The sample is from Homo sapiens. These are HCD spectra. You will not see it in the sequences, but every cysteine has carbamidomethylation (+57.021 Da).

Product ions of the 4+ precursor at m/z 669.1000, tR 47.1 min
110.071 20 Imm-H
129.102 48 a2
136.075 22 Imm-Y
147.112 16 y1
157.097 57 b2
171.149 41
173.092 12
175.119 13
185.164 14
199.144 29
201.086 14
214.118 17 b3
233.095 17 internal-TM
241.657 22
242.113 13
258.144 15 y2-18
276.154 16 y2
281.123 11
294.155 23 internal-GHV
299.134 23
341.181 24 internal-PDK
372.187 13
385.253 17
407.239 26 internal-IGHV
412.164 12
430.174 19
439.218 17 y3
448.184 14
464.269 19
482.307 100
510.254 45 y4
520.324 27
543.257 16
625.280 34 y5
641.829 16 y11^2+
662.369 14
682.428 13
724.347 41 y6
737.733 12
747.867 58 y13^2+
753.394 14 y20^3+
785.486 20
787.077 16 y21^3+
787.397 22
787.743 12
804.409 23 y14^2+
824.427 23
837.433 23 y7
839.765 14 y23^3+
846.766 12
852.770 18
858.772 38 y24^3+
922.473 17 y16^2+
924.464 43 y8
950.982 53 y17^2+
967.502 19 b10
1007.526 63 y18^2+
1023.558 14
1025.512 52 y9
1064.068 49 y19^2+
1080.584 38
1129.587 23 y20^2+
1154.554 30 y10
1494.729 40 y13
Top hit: VGGTTMIIGHVLPDKETSLVDAYEK, almost certain
PTMs: none
Formula: C118H193N29O39S
Precursor mass error: -0.8 ppm
Matched intensity: 62%
Protein match: Dihydropyrimidinase-related protein 5 (DPYSL5, Q9BPU6)
Precursor neutral mass: 2672.371 Da
Stretches of unproven order: P13-D14